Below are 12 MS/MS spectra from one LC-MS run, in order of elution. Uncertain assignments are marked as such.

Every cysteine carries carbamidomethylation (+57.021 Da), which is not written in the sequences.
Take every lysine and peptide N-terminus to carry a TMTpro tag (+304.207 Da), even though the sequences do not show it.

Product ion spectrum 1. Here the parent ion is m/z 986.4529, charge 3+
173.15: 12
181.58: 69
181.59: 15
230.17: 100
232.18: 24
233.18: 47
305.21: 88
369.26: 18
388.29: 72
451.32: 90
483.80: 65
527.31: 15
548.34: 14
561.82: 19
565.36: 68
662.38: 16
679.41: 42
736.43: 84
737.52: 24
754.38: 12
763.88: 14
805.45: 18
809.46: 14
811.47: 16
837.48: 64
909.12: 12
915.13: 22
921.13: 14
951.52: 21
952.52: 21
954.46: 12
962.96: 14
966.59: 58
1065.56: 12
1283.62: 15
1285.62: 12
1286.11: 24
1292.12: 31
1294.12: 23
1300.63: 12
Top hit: KNDSS[Phospho]CNES[Phospho]TNNTGNNK via the M+1 peak (leaning, 70%); alternatively KNDSS[Phospho]CNEST[Phospho]NNTGNNK via the M+1 peak (doubtful, 20%)
Identified fragments, assuming the first:
173.15: 12 [unknown]
181.58: 69 [unknown]
181.59: 15 [unknown]
230.17: 100 [unknown]
232.18: 24 [unknown]
233.18: 47 [unknown]
305.21: 88 [whole tag]
369.26: 18 [b1^2+]
388.29: 72 [unknown]
451.32: 90 [y1]
483.80: 65 [b3^2+]
527.31: 15 [b4^2+]
548.34: 14 [y2-NH3]
561.82: 19 [b5-H3PO4^2+]
565.36: 68 [y2]
662.38: 16 [y3-NH3]
679.41: 42 [y3]
736.43: 84 [y4]
737.52: 24 [b1]
754.38: 12 [unknown]
763.88: 14 [unknown]
805.45: 18 [unknown]
809.46: 14 [unknown]
811.47: 16 [unknown]
837.48: 64 [y5]
909.12: 12 [unknown]
915.13: 22 [unknown]
921.13: 14 [unknown]
951.52: 21 [y6]
952.52: 21 [y6 isotope]
954.46: 12 [unknown]
962.96: 14 [unknown]
966.59: 58 [b3]
1065.56: 12 [y7]
1283.62: 15 [unknown]
1285.62: 12 [unknown]
1286.11: 24 [unknown]
1292.12: 31 [unknown]
1294.12: 23 [unknown]
1300.63: 12 [unknown]

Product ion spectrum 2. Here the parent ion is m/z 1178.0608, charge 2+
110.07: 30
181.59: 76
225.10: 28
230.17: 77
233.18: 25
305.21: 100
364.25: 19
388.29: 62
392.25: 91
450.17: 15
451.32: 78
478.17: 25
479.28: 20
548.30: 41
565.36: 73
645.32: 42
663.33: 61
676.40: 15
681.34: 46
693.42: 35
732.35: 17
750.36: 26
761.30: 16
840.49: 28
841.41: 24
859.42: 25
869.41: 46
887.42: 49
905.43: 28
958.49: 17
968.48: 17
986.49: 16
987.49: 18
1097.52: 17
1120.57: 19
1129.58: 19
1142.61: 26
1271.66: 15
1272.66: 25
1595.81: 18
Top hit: SSS[Phospho]N[Deamidated]SHVESNTFQNK (fairly confident, 90%)
PTMs: phosphorylation on S3 and deamidation on N4 | Chemical formula: C83[13C]14H154N23[15N]4O38P | Matched intensity: 55% | Bonds covered: 9 of 14
Identified fragments:
110.07: 30 [imm(H)]
181.59: 76 [unknown]
225.10: 28 [int(SH)]
230.17: 77 [unknown]
233.18: 25 [unknown]
305.21: 100 [whole tag]
364.25: 19 [a1]
388.29: 62 [unknown]
392.25: 91 [b1]
450.17: 15 [unknown]
451.32: 78 [y1]
478.17: 25 [unknown]
479.28: 20 [b2]
548.30: 41 [b3-H3PO4]
565.36: 73 [y2]
645.32: 42 [unknown]
663.33: 61 [b4-H3PO4]
676.40: 15 [y3-NH3]
681.34: 46 [unknown]
693.42: 35 [y3]
732.35: 17 [unknown]
750.36: 26 [b5-H3PO4]
761.30: 16 [b4]
840.49: 28 [y4]
841.41: 24 [unknown]
859.42: 25 [unknown]
869.41: 46 [unknown]
887.42: 49 [b6-H3PO4]
905.43: 28 [unknown]
958.49: 17 [unknown]
968.48: 17 [unknown]
986.49: 16 [b7-H3PO4]
987.49: 18 [b7-H3PO4 isotope]
1097.52: 17 [unknown]
1120.57: 19 [unknown]
1129.58: 19 [unknown]
1142.61: 26 [y7]
1271.66: 15 [y8]
1272.66: 25 [unknown]
1595.81: 18 [unknown]

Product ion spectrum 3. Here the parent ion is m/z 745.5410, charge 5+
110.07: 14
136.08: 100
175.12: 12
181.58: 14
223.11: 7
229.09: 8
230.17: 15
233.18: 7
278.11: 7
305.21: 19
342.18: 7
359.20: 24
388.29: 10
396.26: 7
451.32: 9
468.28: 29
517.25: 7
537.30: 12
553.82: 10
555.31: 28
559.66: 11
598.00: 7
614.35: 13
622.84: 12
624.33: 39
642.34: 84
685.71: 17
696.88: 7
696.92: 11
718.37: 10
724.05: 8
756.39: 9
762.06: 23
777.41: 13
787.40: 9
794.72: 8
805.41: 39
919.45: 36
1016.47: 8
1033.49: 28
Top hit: YSSYNNLNDGHS[Phospho]DKS[Phospho]S[Phospho]SNNKPSR (tentative, 45%); alternatively YSSYNNLNDGHS[Phospho]DKSS[Phospho]S[Phospho]NNKPSR (doubtful, 15%); alternatively YSSYNNLNDGHS[Phospho]DKS[Phospho]SS[Phospho]NNKPSR (doubtful, 15%); alternatively YSSYNNLNDGHSDKS[Phospho]S[Phospho]S[Phospho]NNKPSR (doubtful, 10%); alternatively none of these (doubtful, 15%)
Identified fragments, assuming the first:
110.07: 14 [imm(H)]
136.08: 100 [imm(Y)]
175.12: 12 [y1]
181.58: 14 [unknown]
223.11: 7 [unknown]
229.09: 8 [int(NN)]
230.17: 15 [unknown]
233.18: 7 [unknown]
278.11: 7 [int(YN)]
305.21: 19 [whole tag]
342.18: 7 [y3-NH3]
359.20: 24 [y3]
388.29: 10 [unknown]
396.26: 7 [y4^2+]
451.32: 9 [unknown]
468.28: 29 [b1]
517.25: 7 [unknown]
537.30: 12 [b2-H2O]
553.82: 10 [y7^2+]
555.31: 28 [b2]
559.66: 11 [unknown]
598.00: 7 [unknown]
614.35: 13 [a3]
622.84: 12 [unknown]
624.33: 39 [b3-H2O]
642.34: 84 [b3]
685.71: 17 [unknown]
696.88: 7 [unknown]
696.92: 11 [unknown]
718.37: 10 [unknown]
724.05: 8 [unknown]
756.39: 9 [unknown]
762.06: 23 [unknown]
777.41: 13 [a4]
787.40: 9 [b4-H2O]
794.72: 8 [unknown]
805.41: 39 [b4]
919.45: 36 [b5]
1016.47: 8 [b6-NH3]
1033.49: 28 [b6]

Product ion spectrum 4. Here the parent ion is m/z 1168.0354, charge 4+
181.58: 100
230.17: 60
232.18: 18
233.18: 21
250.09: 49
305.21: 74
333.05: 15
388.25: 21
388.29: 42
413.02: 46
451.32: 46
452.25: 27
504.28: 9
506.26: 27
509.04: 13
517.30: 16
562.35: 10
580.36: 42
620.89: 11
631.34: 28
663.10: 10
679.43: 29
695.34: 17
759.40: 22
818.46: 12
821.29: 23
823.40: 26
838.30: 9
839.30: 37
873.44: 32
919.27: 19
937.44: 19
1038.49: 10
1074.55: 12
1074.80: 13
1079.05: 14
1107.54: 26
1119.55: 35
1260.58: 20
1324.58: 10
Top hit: M[Oxidation]ENQNTGNDVNS[Phospho]GNS[Phospho]ENAEKSEQS[Phospho]EKVEK (doubtful, 20%); alternatively M[Oxidation]ENQNTGNDVNS[Phospho]GNSENAEKS[Phospho]EQS[Phospho]EKVEK (doubtful, 20%); alternatively M[Oxidation]ENQNTGNDVNSGNS[Phospho]ENAEKS[Phospho]EQS[Phospho]EKVEK (doubtful, 20%); alternatively M[Oxidation]ENQNTGNDVNS[Phospho]GNS[Phospho]ENAEKS[Phospho]EQSEKVEK (doubtful, 20%); alternatively none of these (doubtful, 20%)
Identified fragments, assuming the first:
181.58: 100 [unknown]
230.17: 60 [unknown]
232.18: 18 [unknown]
233.18: 21 [unknown]
250.09: 49 [unknown]
305.21: 74 [whole tag]
333.05: 15 [unknown]
388.25: 21 [unknown]
388.29: 42 [unknown]
413.02: 46 [unknown]
451.32: 46 [y1]
452.25: 27 [b1]
504.28: 9 [unknown]
506.26: 27 [unknown]
509.04: 13 [unknown]
517.30: 16 [b2-CH4SO]
562.35: 10 [y2-H2O]
580.36: 42 [y2]
620.89: 11 [y5^2+]
631.34: 28 [b3-CH4SO]
663.10: 10 [unknown]
679.43: 29 [y3]
695.34: 17 [b3]
759.40: 22 [b4-CH4SO]
818.46: 12 [unknown]
821.29: 23 [unknown]
823.40: 26 [b4]
838.30: 9 [unknown]
839.30: 37 [unknown]
873.44: 32 [b5-CH4SO]
919.27: 19 [unknown]
937.44: 19 [b5]
1038.49: 10 [b6]
1074.55: 12 [unknown]
1074.80: 13 [unknown]
1079.05: 14 [unknown]
1107.54: 26 [unknown]
1119.55: 35 [unknown]
1260.58: 20 [b9-CH4SO]
1324.58: 10 [b9]

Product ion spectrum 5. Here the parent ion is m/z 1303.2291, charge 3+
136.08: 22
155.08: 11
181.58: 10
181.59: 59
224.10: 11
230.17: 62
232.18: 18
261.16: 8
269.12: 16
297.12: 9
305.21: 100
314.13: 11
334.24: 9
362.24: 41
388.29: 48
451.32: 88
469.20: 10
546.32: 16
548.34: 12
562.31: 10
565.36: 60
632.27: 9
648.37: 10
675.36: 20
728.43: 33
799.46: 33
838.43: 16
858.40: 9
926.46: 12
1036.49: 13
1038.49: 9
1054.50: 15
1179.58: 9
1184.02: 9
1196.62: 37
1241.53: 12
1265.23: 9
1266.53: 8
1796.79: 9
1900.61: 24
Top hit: GPSEYSEYNRNNM[Oxidation]CYENNS[Phospho]PGNEAYNK via the M+2 peak (fairly confident, 85%); alternatively none of these (doubtful, 15%)
PTMs: oxidation on M13 and phosphorylation on S19 | Chemical formula: C148[13C]14H240N41[15N]4O61PS2 | Matched intensity: 63% | Bonds covered: 11 of 26
Identified fragments:
136.08: 22 [imm(Y)]
155.08: 11 [int(PG)]
181.58: 10 [unknown]
181.59: 59 [unknown]
224.10: 11 [unknown]
230.17: 62 [unknown]
232.18: 18 [unknown]
261.16: 8 [unknown]
269.12: 16 [int(PGN)]
297.12: 9 [unknown]
305.21: 100 [whole tag]
314.13: 11 [int(PSE)]
334.24: 9 [a1]
362.24: 41 [b1]
388.29: 48 [unknown]
451.32: 88 [y1]
469.20: 10 [int(PGNEA)]
546.32: 16 [b3]
548.34: 12 [y2-NH3]
562.31: 10 [unknown]
565.36: 60 [y2]
632.27: 9 [int(PGNEAY)]
648.37: 10 [unknown]
675.36: 20 [b4]
728.43: 33 [y3]
799.46: 33 [y4]
838.43: 16 [b5]
858.40: 9 [b12^2+]
926.46: 12 [unknown]
1036.49: 13 [b7-H2O]
1038.49: 9 [unknown]
1054.50: 15 [b7]
1179.58: 9 [unknown]
1184.02: 9 [unknown]
1196.62: 37 [y8]
1241.53: 12 [unknown]
1265.23: 9 [unknown]
1266.53: 8 [unknown]
1796.79: 9 [unknown]
1900.61: 24 [unknown]

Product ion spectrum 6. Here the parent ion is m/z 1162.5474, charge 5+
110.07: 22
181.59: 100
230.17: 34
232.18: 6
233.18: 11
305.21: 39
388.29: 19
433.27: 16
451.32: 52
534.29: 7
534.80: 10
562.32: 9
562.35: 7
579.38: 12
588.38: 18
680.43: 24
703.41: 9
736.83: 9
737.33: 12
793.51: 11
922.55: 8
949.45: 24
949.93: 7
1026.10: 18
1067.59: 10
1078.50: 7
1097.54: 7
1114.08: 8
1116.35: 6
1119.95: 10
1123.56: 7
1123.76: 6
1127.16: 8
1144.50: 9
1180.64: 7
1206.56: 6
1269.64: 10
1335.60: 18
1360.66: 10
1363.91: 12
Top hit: QEGNTDEQEHIQS[Phospho]DHHDDKS[Phospho]N[Deamidated]GNNEEPVELKEEEITQK via the M+1 peak (tentative, 45%); alternatively QEGNTDEQEHIQS[Phospho]DHHDDKS[Phospho]NGNNEEPVELKEEEITQK via the M+2 peak (doubtful, 20%); alternatively QEGNTDEQEHIQS[Phospho]DHHDDKS[Phospho]NGNN[Deamidated]EEPVELKEEEITQK via the M+1 peak (doubtful, 10%); alternatively QEGNTDEQEHIQS[Phospho]DHHDDKS[Phospho]NGN[Deamidated]NEEPVELKEEEITQK via the M+1 peak (doubtful, 10%); alternatively none of these (doubtful, 15%)
Identified fragments, assuming the first:
110.07: 22 [imm(H)]
181.59: 100 [unknown]
230.17: 34 [unknown]
232.18: 6 [unknown]
233.18: 11 [unknown]
305.21: 39 [whole tag]
388.29: 19 [unknown]
433.27: 16 [b1]
451.32: 52 [y1]
534.29: 7 [unknown]
534.80: 10 [unknown]
562.32: 9 [b2]
562.35: 7 [y2-NH3]
579.38: 12 [y2]
588.38: 18 [unknown]
680.43: 24 [y3]
703.41: 9 [unknown]
736.83: 9 [b10^2+]
737.33: 12 [b10^2+ isotope]
793.51: 11 [y4]
922.55: 8 [y5]
949.45: 24 [b6]
949.93: 7 [unknown]
1026.10: 18 [y12^2+]
1067.59: 10 [unknown]
1078.50: 7 [b7]
1097.54: 7 [unknown]
1114.08: 8 [unknown]
1116.35: 6 [unknown]
1119.95: 10 [unknown]
1123.56: 7 [unknown]
1123.76: 6 [unknown]
1127.16: 8 [unknown]
1144.50: 9 [unknown]
1180.64: 7 [y7]
1206.56: 6 [b8]
1269.64: 10 [unknown]
1335.60: 18 [b9]
1360.66: 10 [unknown]
1363.91: 12 [unknown]

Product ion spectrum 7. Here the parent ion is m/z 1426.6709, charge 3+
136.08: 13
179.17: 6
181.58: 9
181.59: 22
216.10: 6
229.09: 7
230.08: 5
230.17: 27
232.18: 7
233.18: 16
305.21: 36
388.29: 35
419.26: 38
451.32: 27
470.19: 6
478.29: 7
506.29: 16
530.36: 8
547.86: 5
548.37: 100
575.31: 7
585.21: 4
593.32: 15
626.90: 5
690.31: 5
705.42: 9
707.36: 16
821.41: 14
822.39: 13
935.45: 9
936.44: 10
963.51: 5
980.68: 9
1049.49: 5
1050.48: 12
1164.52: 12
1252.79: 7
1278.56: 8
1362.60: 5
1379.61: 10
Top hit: NSSNNNNN[Deamidated]NTIVDISDGDY[Phospho]TNDEEGTNKPK via the M+1 peak (doubtful, 35%); alternatively NSSNNNN[Deamidated]NNTIVDISDGDY[Phospho]TNDEEGTNKPK via the M+1 peak (doubtful, 25%); alternatively NSSNN[Deamidated]NNNNTIVDISDGDY[Phospho]TNDEEGTNKPK via the M+1 peak (doubtful, 15%); alternatively NSSNNN[Deamidated]NNNTIVDISDGDY[Phospho]TNDEEGTNKPK via the M+1 peak (doubtful, 15%)
Identified fragments, assuming the first:
136.08: 13 [imm(Y)]
179.17: 6 [unknown]
181.58: 9 [unknown]
181.59: 22 [unknown]
216.10: 6 [int(NT)]
229.09: 7 [int(NN)]
230.08: 5 [int(NN[Deamidated])]
230.17: 27 [unknown]
232.18: 7 [unknown]
233.18: 16 [unknown]
305.21: 36 [whole tag]
388.29: 35 [unknown]
419.26: 38 [b1]
451.32: 27 [y1]
470.19: 6 [unknown]
478.29: 7 [a2]
506.29: 16 [b2]
530.36: 8 [y2-H2O]
547.86: 5 [y4^2+]
548.37: 100 [y2]
575.31: 7 [b3-H2O]
585.21: 4 [unknown]
593.32: 15 [b3]
626.90: 5 [y6^2+]
690.31: 5 [unknown]
705.42: 9 [int(GTNK)]
707.36: 16 [b4]
821.41: 14 [b5]
822.39: 13 [unknown]
935.45: 9 [b6]
936.44: 10 [unknown]
963.51: 5 [unknown]
980.68: 9 [y3]
1049.49: 5 [b7]
1050.48: 12 [unknown]
1164.52: 12 [b8]
1252.79: 7 [y6]
1278.56: 8 [b9]
1362.60: 5 [b10-NH3]
1379.61: 10 [b10]

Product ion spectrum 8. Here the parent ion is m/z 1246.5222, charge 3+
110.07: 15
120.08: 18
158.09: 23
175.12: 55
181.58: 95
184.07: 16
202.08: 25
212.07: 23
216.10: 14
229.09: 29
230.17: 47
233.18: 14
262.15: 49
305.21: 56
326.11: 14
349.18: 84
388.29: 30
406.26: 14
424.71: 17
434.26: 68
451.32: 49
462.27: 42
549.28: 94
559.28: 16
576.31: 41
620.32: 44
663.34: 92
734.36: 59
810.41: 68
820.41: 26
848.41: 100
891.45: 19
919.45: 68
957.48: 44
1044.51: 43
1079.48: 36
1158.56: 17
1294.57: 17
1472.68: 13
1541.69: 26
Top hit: EDANNACTNNNNNNNTSSGTS[Phospho]NSFFSNLSSR via the M+1 peak (tentative, 45%); alternatively EDANNACTNNNNNNNTSS[Phospho]GTSNSFFSNLSSR via the M+1 peak (doubtful, 30%); alternatively EDANNACTNNNNNNNTSSGT[Phospho]SNSFFSNLSSR via the M+1 peak (doubtful, 15%)
Identified fragments, assuming the first:
110.07: 15 [unknown]
120.08: 18 [imm(F)]
158.09: 23 [y1-NH3]
175.12: 55 [y1]
181.58: 95 [unknown]
184.07: 16 [int(NS-H2O)]
202.08: 25 [int(NS)]
212.07: 23 [unknown]
216.10: 14 [int(TN)]
229.09: 29 [int(NN)]
230.17: 47 [unknown]
233.18: 14 [unknown]
262.15: 49 [y2]
305.21: 56 [whole tag]
326.11: 14 [unknown]
349.18: 84 [y3]
388.29: 30 [unknown]
406.26: 14 [a1]
424.71: 17 [unknown]
434.26: 68 [b1]
451.32: 49 [unknown]
462.27: 42 [y4]
549.28: 94 [b2]
559.28: 16 [y5-NH3]
576.31: 41 [y5]
620.32: 44 [b3]
663.34: 92 [y6]
734.36: 59 [b4]
810.41: 68 [y7]
820.41: 26 [a5]
848.41: 100 [b5]
891.45: 19 [a6]
919.45: 68 [b6]
957.48: 44 [y8]
1044.51: 43 [y9]
1079.48: 36 [b7]
1158.56: 17 [y10]
1294.57: 17 [b9]
1472.68: 13 [y14-H3PO4]
1541.69: 26 [unknown]

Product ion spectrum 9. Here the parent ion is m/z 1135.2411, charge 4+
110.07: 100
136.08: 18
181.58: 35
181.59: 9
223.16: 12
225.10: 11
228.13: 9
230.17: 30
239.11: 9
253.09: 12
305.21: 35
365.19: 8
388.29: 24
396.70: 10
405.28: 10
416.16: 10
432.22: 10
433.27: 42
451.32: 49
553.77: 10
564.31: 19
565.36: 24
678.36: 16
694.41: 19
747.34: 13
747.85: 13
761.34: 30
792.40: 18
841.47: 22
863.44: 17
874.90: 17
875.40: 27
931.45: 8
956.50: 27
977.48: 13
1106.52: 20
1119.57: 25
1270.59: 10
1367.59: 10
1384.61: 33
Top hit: QMNNANEYDHININYDS[Phospho]NDECLETHYDFENK (tentative, 55%); alternatively QMNNANEYDHININYDSNDECLET[Phospho]HYDFENK (doubtful, 30%); alternatively QMNNANEYDHININY[Phospho]DSNDECLETHYDFENK (doubtful, 15%)
Identified fragments, assuming the first:
110.07: 100 [imm(H)]
136.08: 18 [imm(Y)]
181.58: 35 [unknown]
181.59: 9 [unknown]
223.16: 12 [unknown]
225.10: 11 [int(DH-CO)]
228.13: 9 [int(IN)]
230.17: 30 [unknown]
239.11: 9 [int(TH)]
253.09: 12 [int(DH)]
305.21: 35 [whole tag]
365.19: 8 [int(HIN)]
388.29: 24 [unknown]
396.70: 10 [unknown]
405.28: 10 [a1]
416.16: 10 [int(YDH)]
432.22: 10 [unknown]
433.27: 42 [b1]
451.32: 49 [y1]
553.77: 10 [unknown]
564.31: 19 [b2]
565.36: 24 [y2]
678.36: 16 [b3]
694.41: 19 [y3]
747.34: 13 [unknown]
747.85: 13 [unknown]
761.34: 30 [b10^2+]
792.40: 18 [b4]
841.47: 22 [y4]
863.44: 17 [b5]
874.90: 17 [b12^2+]
875.40: 27 [b12^2+ isotope]
931.45: 8 [b13^2+]
956.50: 27 [y5]
977.48: 13 [b6]
1106.52: 20 [b7]
1119.57: 25 [y6]
1270.59: 10 [unknown]
1367.59: 10 [b9-NH3]
1384.61: 33 [b9]

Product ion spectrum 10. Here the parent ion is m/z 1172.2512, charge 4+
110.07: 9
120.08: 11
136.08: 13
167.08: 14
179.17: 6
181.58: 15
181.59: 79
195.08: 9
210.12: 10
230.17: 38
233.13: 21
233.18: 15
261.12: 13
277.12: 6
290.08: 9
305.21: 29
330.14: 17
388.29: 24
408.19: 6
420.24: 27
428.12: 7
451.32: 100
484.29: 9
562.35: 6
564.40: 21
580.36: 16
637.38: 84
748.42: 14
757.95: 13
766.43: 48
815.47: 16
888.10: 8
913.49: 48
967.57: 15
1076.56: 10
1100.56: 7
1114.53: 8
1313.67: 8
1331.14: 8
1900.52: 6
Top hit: DKDKDDEQS[Phospho]EDS[Phospho]NYDECEAS[Phospho]PYFEGEK (tentative, 60%); alternatively DKDKDDEQS[Phospho]EDSNY[Phospho]DECEAS[Phospho]PYFEGEK (doubtful, 25%); alternatively DKDKDDEQSEDS[Phospho]NY[Phospho]DECEAS[Phospho]PYFEGEK (doubtful, 5%)
Identified fragments, assuming the first:
110.07: 9 [unknown]
120.08: 11 [imm(F)]
136.08: 13 [imm(Y)]
167.08: 14 [unknown]
179.17: 6 [unknown]
181.58: 15 [unknown]
181.59: 79 [unknown]
195.08: 9 [unknown]
210.12: 10 [unknown]
230.17: 38 [unknown]
233.13: 21 [int(PY-CO)]
233.18: 15 [unknown]
261.12: 13 [int(PY)]
277.12: 6 [int(FE)]
290.08: 9 [int(EC)]
305.21: 29 [whole tag]
330.14: 17 [unknown]
388.29: 24 [unknown]
408.19: 6 [int(PYF)]
420.24: 27 [b1]
428.12: 7 [int(S[Phospho]PY)]
451.32: 100 [y1]
484.29: 9 [b3^2+]
562.35: 6 [y2-H2O]
564.40: 21 [unknown]
580.36: 16 [y2]
637.38: 84 [y3]
748.42: 14 [y4-H2O]
757.95: 13 [b5^2+]
766.43: 48 [y4]
815.47: 16 [b6^2+]
888.10: 8 [unknown]
913.49: 48 [y5]
967.57: 15 [b3]
1076.56: 10 [y6]
1100.56: 7 [b11-H3PO4^2+]
1114.53: 8 [unknown]
1313.67: 8 [y9-H3PO4]
1331.14: 8 [unknown]
1900.52: 6 [unknown]

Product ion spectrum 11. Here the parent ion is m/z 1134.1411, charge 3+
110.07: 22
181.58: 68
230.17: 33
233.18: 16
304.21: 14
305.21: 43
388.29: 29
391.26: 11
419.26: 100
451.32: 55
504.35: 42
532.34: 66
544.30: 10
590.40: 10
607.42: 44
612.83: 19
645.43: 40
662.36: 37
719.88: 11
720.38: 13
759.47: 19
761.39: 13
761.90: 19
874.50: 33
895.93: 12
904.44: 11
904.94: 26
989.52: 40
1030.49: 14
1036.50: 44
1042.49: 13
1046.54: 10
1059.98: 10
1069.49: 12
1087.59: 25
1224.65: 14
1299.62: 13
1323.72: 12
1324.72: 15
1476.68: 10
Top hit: NILNDDGS[Phospho]S[Phospho]DGNDT[Phospho]DVHSMFDRK (fairly confident, 95%)
PTMs: phosphorylation on S8, phosphorylation on S9 and phosphorylation on T14 | Chemical formula: C118[13C]14H211N34[15N]4O58P3S | Matched intensity: 71% | Bonds covered: 13 of 22
Identified fragments:
110.07: 22 [imm(H)]
181.58: 68 [unknown]
230.17: 33 [unknown]
233.18: 16 [unknown]
304.21: 14 [y2^2+]
305.21: 43 [whole tag]
388.29: 29 [unknown]
391.26: 11 [a1]
419.26: 100 [b1]
451.32: 55 [y1]
504.35: 42 [a2]
532.34: 66 [b2]
544.30: 10 [y6^2+]
590.40: 10 [y2-NH3]
607.42: 44 [y2]
612.83: 19 [y7^2+]
645.43: 40 [b3]
662.36: 37 [y8^2+]
719.88: 11 [y9^2+]
720.38: 13 [y9^2+ isotope]
759.47: 19 [b4]
761.39: 13 [y10-H3PO4^2+]
761.90: 19 [y10-H3PO4^2+ isotope]
874.50: 33 [b5]
895.93: 12 [unknown]
904.44: 11 [y13-H3PO4^2+]
904.94: 26 [unknown]
989.52: 40 [b6]
1030.49: 14 [unknown]
1036.50: 44 [unknown]
1042.49: 13 [unknown]
1046.54: 10 [b7]
1059.98: 10 [unknown]
1069.49: 12 [unknown]
1087.59: 25 [y6]
1224.65: 14 [y7]
1299.62: 13 [unknown]
1323.72: 12 [y8]
1324.72: 15 [y8 isotope]
1476.68: 10 [unknown]

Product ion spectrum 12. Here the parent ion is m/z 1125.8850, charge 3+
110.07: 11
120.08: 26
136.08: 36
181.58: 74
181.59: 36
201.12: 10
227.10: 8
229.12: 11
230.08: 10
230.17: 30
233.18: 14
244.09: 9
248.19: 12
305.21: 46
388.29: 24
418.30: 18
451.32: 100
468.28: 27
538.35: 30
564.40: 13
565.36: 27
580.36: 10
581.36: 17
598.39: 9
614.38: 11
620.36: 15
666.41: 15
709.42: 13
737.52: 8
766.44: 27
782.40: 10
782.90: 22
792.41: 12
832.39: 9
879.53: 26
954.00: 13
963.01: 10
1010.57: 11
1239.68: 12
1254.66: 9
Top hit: YIQGIMDIES[Phospho]DTEQITTSGNQTNK via the M+1 peak (tentative, 50%); alternatively YIQGIMDIESDT[Phospho]EQITTSGNQTNK via the M+1 peak (doubtful, 20%); alternatively YIQGIMDIESDTEQITTS[Phospho]GNQTNK via the M+1 peak (doubtful, 10%); alternatively YIQGIMDIESDTEQITT[Phospho]SGNQTNK via the M+1 peak (doubtful, 5%); alternatively none of these (doubtful, 15%)
Identified fragments, assuming the first:
110.07: 11 [unknown]
120.08: 26 [unknown]
136.08: 36 [imm(Y)]
181.58: 74 [unknown]
181.59: 36 [unknown]
201.12: 10 [unknown]
227.10: 8 [unknown]
229.12: 11 [unknown]
230.08: 10 [unknown]
230.17: 30 [unknown]
233.18: 14 [unknown]
244.09: 9 [unknown]
248.19: 12 [unknown]
305.21: 46 [whole tag]
388.29: 24 [unknown]
418.30: 18 [unknown]
451.32: 100 [y1]
468.28: 27 [b1]
538.35: 30 [unknown]
564.40: 13 [unknown]
565.36: 27 [y2]
580.36: 10 [unknown]
581.36: 17 [b2]
598.39: 9 [unknown]
614.38: 11 [unknown]
620.36: 15 [unknown]
666.41: 15 [y3]
709.42: 13 [b3]
737.52: 8 [unknown]
766.44: 27 [b4]
782.40: 10 [unknown]
782.90: 22 [unknown]
792.41: 12 [unknown]
832.39: 9 [unknown]
879.53: 26 [b5]
954.00: 13 [unknown]
963.01: 10 [unknown]
1010.57: 11 [b6]
1239.68: 12 [unknown]
1254.66: 9 [y9]

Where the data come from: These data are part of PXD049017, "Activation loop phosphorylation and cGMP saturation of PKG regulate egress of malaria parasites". Species: Plasmodium falciparum 3D7. Sample conditions: strain: 3D7; material: schizonts; treatment: compound 2 for 2 h then washout for 15 min; extract: phosphopeptides (SMOAC TiO2 and Fe-NTA), high pH reversed-phase fraction; tmt mix: PKG-GFP control, pkg T695A and pkg T695E lines (rapamycin treated), 3 biological x 2 technical replicates; fraction: 4. The proteins were cleaved with trypsin. Setup: Orbitrap Eclipse, HCD.